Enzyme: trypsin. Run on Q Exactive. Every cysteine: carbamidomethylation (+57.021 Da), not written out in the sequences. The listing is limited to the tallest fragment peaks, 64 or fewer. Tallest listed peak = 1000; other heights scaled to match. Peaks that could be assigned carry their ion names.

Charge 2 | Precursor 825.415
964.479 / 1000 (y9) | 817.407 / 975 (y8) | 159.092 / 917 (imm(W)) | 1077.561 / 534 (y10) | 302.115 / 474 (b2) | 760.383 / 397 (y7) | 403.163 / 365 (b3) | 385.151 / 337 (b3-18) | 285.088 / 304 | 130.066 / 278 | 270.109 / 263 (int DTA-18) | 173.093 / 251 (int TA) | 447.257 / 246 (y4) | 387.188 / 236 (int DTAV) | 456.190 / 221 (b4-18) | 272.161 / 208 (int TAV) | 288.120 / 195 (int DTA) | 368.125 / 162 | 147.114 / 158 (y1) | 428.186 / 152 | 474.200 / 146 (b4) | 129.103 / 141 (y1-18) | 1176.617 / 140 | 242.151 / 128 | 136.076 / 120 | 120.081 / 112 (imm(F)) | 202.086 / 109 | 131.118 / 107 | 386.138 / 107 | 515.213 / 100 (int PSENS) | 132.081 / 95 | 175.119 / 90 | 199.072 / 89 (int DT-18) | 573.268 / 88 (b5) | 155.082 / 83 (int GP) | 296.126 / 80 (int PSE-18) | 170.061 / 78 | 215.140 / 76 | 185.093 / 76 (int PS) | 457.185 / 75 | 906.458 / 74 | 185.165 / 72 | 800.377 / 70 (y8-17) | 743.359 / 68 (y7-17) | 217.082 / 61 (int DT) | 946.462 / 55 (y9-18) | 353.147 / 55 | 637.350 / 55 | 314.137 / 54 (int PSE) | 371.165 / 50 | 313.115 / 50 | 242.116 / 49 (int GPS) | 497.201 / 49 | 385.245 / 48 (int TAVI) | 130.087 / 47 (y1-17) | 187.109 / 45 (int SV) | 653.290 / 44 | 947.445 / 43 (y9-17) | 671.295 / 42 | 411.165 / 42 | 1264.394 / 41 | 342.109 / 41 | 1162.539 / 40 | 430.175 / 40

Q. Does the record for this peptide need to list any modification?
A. No, there is none to report.

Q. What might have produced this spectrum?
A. WDTAVIFGPSENSVK
Assignment confidence: very high, 99%
Close rivals: none

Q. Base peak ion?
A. Ion: y9. m/z: 964.479. Corresponds to the last 9 residues (FGPSENSVK), charge 1+.